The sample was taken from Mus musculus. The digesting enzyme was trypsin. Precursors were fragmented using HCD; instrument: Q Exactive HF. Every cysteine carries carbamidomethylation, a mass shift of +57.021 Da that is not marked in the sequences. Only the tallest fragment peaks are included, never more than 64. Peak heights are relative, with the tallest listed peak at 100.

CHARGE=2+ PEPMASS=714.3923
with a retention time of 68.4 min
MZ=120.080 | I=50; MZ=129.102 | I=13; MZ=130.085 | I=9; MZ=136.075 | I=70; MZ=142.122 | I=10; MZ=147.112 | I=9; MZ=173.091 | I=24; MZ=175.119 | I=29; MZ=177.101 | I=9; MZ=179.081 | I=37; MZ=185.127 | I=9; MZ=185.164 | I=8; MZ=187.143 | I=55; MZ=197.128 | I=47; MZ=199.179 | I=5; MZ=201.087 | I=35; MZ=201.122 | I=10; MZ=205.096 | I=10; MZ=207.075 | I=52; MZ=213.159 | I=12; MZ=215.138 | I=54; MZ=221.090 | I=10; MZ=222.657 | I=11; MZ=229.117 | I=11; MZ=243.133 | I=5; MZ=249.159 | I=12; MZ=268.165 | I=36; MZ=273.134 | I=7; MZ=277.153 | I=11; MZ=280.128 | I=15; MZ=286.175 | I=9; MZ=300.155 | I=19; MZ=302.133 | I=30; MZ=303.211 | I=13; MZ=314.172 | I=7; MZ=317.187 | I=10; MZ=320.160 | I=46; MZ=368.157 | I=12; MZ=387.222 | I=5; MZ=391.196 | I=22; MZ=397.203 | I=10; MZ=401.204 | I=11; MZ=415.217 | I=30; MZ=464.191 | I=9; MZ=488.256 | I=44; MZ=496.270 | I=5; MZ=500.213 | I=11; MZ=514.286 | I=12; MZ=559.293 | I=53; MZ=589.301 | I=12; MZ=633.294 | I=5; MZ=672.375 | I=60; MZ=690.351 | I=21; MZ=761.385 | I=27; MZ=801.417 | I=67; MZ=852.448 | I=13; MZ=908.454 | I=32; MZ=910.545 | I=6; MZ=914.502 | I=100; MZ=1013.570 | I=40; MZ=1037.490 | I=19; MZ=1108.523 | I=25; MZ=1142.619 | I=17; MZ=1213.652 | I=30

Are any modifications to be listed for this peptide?
Negative.

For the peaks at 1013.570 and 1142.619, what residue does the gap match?
The spacing of 129.049 matches glutamate (E), whose residue mass is 129.043.

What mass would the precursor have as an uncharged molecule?
Evaluating 2 × (m/z − 1.00728) gives 1426.770 Da.

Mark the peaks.
- 173.09: int(TA)
- 175.12: y1
- 185.13: int(LA)
- 185.16: int(VL-CO)
- 187.14: a2
- 197.13: b2-H2O
- 201.09: int(AE)
- 201.12: int(EV-CO)
- 213.16: int(VL)
- 215.14: b2
- 229.12: int(EV)
- 243.13: int(LE)
- 268.17: b3-H2O
- 286.18: b3
- 300.16: int(AEV)
- 302.13: int(TAE)
- 314.17: int(ELA)
- 387.22: a4
- 397.20: b4-H2O
- 401.20: int(TAEV)
- 415.22: b4
- 488.26: y5
- 496.27: b5-H2O
- 514.29: b5
- 559.29: y6
- 672.38: y7
- 801.42: y8
- 914.50: y9
- 1013.57: y10
- 1142.62: y11
- 1213.65: y12

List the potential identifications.
LTAEVLELAGNAAR
Chance of being right: 0.99
Next best: none

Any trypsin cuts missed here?
There are none.

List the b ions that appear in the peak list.
b2, b3, b4 and b5.

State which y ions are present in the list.
y1, y5, y6, y7, y8, y9, y10, y11 and y12.

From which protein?
Histone H2A (H2ac1, Q8CGP4), residues 59 to 72.